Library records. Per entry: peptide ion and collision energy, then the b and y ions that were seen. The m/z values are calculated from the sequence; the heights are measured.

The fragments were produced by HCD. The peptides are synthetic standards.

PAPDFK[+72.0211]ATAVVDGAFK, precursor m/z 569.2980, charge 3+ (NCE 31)
BEGIN PEAKS
#1 '147.113','62' "y1"
#2 '169.097','69' "b2"
#3 '183.113','4' "y3++"
#4 '266.150','1' "b3"
#5 '294.181','37' "y2"
#6 '318.671','4' "y6++"
#7 '364.684','43' "b6++"
#8 '365.218','7' "y3"
#9 '368.205','3' "y7++"
#10 '381.177','20' "b4"
#11 '400.203','34' "b7++"
#12 '403.724','2' "y8++"
#13 '422.240','48' "y4"
#14 '450.727','12' "b8++"
#15 '486.245','10' "b9++"
#16 '528.245','25' "b5"
#17 '535.779','5' "b10++"
#18 '537.267','52' "y5"
#19 '585.314','7' "b11++"
#20 '636.335','100' "y6"
#21 '728.361','42' "b6"
#22 '735.404','98' "y7"
#23 '780.391','29' "b15++"
#24 '799.398','16' "b7"
#25 '806.441','50' "y8"
#26 '900.446','1' "b8"
#27 '907.488','55' "y9"
#28 '971.483','6' "b9"
#29 '978.525','34' "y10"
#30 '1070.552','1' "b10"
#31 '1178.642','3' "y11"
END PEAKS

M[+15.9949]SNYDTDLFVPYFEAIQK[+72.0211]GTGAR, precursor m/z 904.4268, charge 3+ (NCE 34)
BEGIN PEAKS
#1 '175.119','40' "y1"
#2 '235.075','17' "b2"
#3 '246.156','4' "y2"
#4 '303.178','21' "y3"
#5 '349.118','8' "b3"
#6 '404.225','13' "y4"
#7 '461.247','64' "y5"
#8 '512.181','16' "b4"
#9 '627.208','12' "b5"
#10 '661.363','50' "y6"
#11 '728.256','7' "b6"
#12 '755.388','7' "y13++"
#13 '789.421','82' "y7"
#14 '843.283','33' "b7"
#15 '902.505','58' "y8"
#16 '956.367','23' "b8"
#17 '973.543','64' "y9"
#18 '1102.585','59' "y10"
#19 '1103.435','16' "b9"
#20 '1202.503','10' "b10"
#21 '1249.654','64' "y11"
#22 '1412.717','26' "y12"
#23 '1509.770','100' "y13"
END PEAKS

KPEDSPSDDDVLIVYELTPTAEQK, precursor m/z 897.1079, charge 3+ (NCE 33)
BEGIN PEAKS
#1 '147.113','12' "y1"
#2 '275.171','13' "y2"
#3 '404.214','6' "y3"
#4 '470.225','3' "b4"
#5 '475.251','8' "y4"
#6 '543.715','18' "b10++"
#7 '557.257','11' "b5"
#8 '593.249','18' "b11++"
#9 '649.791','26' "b12++"
#10 '673.352','100' "y6"
#11 '706.333','10' "b13++"
#12 '755.867','6' "b14++"
#13 '774.399','54' "y7"
#14 '887.483','30' "y8"
#15 '971.395','7' "b9"
#16 '1016.526','29' "y9"
#17 '1086.422','42' "b10"
#18 '1179.589','47' "y10"
#19 '1185.491','51' "b11"
#20 '1278.658','21' "y11"
#21 '1298.575','73' "b12"
#22 '1411.659','21' "b13"
#23 '1510.727','12' "b14"
END PEAKS

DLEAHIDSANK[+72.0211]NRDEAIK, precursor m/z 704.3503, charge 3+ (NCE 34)
BEGIN PEAKS
#1 '147.113','100' "y1"
#2 '229.118','67' "b2"
#3 '260.197','23' "y2"
#4 '288.155','13' "y5++"
#5 '331.234','18' "y3"
#6 '358.161','33' "b3"
#7 '460.277','11' "y4"
#8 '566.257','29' "b5"
#9 '659.341','6' "y11++"
#10 '679.341','11' "b6"
#11 '716.855','5' "y12++"
#12 '773.397','9' "y13++"
#13 '794.368','7' "b7"
#14 '841.926','6' "y14++"
#15 '877.445','8' "y15++"
#16 '890.908','7' "b15++"
#17 '952.437','10' "b9"
END PEAKS

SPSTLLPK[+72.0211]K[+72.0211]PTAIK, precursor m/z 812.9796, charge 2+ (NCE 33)
BEGIN PEAKS
#1 '147.113','3' "y1"
#2 '185.092','10' "b2"
#3 '260.197','2' "y2"
#4 '272.124','3' "b3"
#5 '331.234','2' "y3"
#6 '373.172','8' "b4"
#7 '432.282','1' "y4"
#8 '486.256','16' "b5"
#9 '513.813','10' "y8++"
#10 '529.334','37' "y5"
#11 '570.355','2' "y9++"
#12 '599.340','7' "b6"
#13 '696.393','2' "b7"
#14 '729.451','13' "y6"
#15 '896.509','3' "b8"
#16 '929.567','4' "y7"
#17 '1026.619','100' "y8"
#18 '1096.625','1' "b9"
#19 '1139.703','27' "y9"
#20 '1252.787','6' "y10"
#21 '1353.835','2' "y11"
#22 '1440.867','3' "y12"
END PEAKS

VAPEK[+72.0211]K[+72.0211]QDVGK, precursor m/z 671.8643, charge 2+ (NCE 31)
BEGIN PEAKS
#1 '147.113','7' "y1"
#2 '171.113','11' "b2"
#3 '204.134','23' "y2"
#4 '303.203','13' "y3"
#5 '397.208','1' "b4"
#6 '399.224','1' "b6++"
#7 '418.230','5' "y4"
#8 '473.764','2' "y7++"
#9 '538.285','1' "y8++"
#10 '546.288','5' "y5"
#11 '586.812','100' "y9++"
#12 '597.324','3' "b5"
#13 '622.330','10' "y10++"
#14 '746.404','7' "y6"
#15 '797.440','1' "b6"
#16 '946.520','8' "y7"
#17 '1040.526','1' "b8"
#18 '1075.563','4' "y8"
#19 '1139.594','1' "b9"
#20 '1172.616','15' "y9"
END PEAKS

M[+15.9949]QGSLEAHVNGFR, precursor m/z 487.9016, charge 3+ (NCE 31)
BEGIN PEAKS
#1 '175.119','61' "y1"
#2 '276.101','26' "b2"
#3 '333.123','2' "b3"
#4 '365.193','77' "y6++"
#5 '379.209','52' "y3"
#6 '400.712','76' "y7++"
#7 '420.155','2' "b4"
#8 '435.692','19' "b8++"
#9 '465.233','60' "y8++"
#10 '493.252','90' "y4"
#11 '521.775','61' "y9++"
#12 '565.291','46' "y10++"
#13 '592.320','100' "y5"
#14 '593.802','86' "y11++"
#15 '662.281','5' "b6"
#16 '729.379','54' "y6"
#17 '733.319','6' "b7"
#18 '800.416','49' "y7"
#19 '870.377','1' "b8"
#20 '929.459','18' "y8"
#21 '1042.543','6' "y9"
END PEAKS

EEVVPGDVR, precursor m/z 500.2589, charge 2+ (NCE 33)
BEGIN PEAKS
#1 '175.119','7' "y1"
#2 '259.092','35' "b2"
#3 '272.148','16' "y5++"
#4 '274.187','66' "y2"
#5 '321.682','1' "y6++"
#6 '358.161','14' "b3"
#7 '389.214','2' "y3"
#8 '446.236','5' "y4"
#9 '457.229','1' "b4"
#10 '543.289','100' "y5"
#11 '642.357','19' "y6"
#12 '741.425','18' "y7"
#13 '870.468','1' "y8"
END PEAKS

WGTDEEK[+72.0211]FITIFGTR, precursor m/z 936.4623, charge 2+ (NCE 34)
BEGIN PEAKS
#1 '175.119','22' "y1"
#2 '244.108','18' "b2"
#3 '276.167','3' "y2"
#4 '333.188','24' "y3"
#5 '345.156','9' "b3"
#6 '460.183','9' "b4"
#7 '480.257','52' "y4"
#8 '589.225','2' "b5"
#9 '593.341','26' "y5"
#10 '694.388','83' "y6"
#11 '718.268','5' "b6"
#12 '807.472','60' "y7"
#13 '918.384','4' "b7"
#14 '954.541','100' "y8"
#15 '1154.657','65' "y9"
#16 '1283.699','44' "y10"
#17 '1412.742','24' "y11"
#18 '1527.769','19' "y12"
#19 '1628.817','7' "y13"
#20 '1685.838','16' "y14"
END PEAKS

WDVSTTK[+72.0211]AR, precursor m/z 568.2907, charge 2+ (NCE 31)
BEGIN PEAKS
#1 '175.119','33' "y1"
#2 '246.156','9' "y2"
#3 '302.114','72' "b2"
#4 '324.687','2' "y5++"
#5 '368.203','2' "y6++"
#6 '401.182','12' "b3"
#7 '446.272','13' "y3"
#8 '481.235','1' "b8++"
#9 '488.214','6' "b4"
#10 '547.320','31' "y4"
#11 '589.262','2' "b5"
#12 '648.367','43' "y5"
#13 '735.400','100' "y6"
#14 '834.468','76' "y7"
#15 '949.495','50' "y8"
END PEAKS

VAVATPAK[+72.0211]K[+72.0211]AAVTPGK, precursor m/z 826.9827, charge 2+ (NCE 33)
BEGIN PEAKS
#1 '147.113','11' "y1"
#2 '171.113','47' "b2"
#3 '204.134','10' "y2"
#4 '270.181','32' "b3"
#5 '301.187','64' "y3"
#6 '341.218','12' "b4"
#7 '402.235','36' "y4"
#8 '442.266','7' "b5"
#9 '501.303','5' "y5"
#10 '572.340','10' "y6"
#11 '606.353','34' "y11++"
#12 '643.377','13' "y7"
#13 '656.877','8' "y12++"
#14 '810.472','25' "b8"
#15 '843.493','10' "y8"
#16 '1043.609','9' "y9"
#17 '1081.625','3' "b10"
#18 '1114.647','13' "y10"
#19 '1152.662','3' "b11"
#20 '1211.699','100' "y11"
#21 '1312.747','22' "y12"
#22 '1383.784','13' "y13"
END PEAKS

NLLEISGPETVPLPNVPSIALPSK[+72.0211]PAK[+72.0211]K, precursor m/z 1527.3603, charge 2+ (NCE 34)
BEGIN PEAKS
#1 '228.134','20' "b2"
#2 '341.218','54' "b3"
#3 '470.261','52' "b4"
#4 '515.319','100' "y4"
#5 '899.520','97' "y7"
#6 '1380.810','30' "y12"
#7 '1690.974','30' "y15"
END PEAKS

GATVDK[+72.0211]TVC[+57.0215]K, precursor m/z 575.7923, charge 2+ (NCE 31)
BEGIN PEAKS
#1 '129.066','46' "b2"
#2 '147.113','100' "y1"
#3 '230.114','65' "b3"
#4 '307.143','7' "y2"
#5 '329.182','15' "b4"
#6 '411.705','4' "y6++"
#7 '444.209','3' "b5"
#8 '507.260','3' "y4"
#9 '511.763','2' "y8++"
#10 '822.403','2' "y6"
END PEAKS

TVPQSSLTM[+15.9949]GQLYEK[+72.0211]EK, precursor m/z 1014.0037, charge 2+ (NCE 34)
BEGIN PEAKS
#1 '147.113','60' "y1"
#2 '201.123','40' "b2"
#3 '476.271','100' "y3"
#4 '605.314','77' "y4"
#5 '768.377','93' "y5"
#6 '881.461','55' "y6"
#7 '913.946','59' "y15++"
#8 '1066.542','88' "y8"
#9 '1314.625','50' "y10"
#10 '1514.741','43' "y12"
#11 '1601.773','50' "y13"
END PEAKS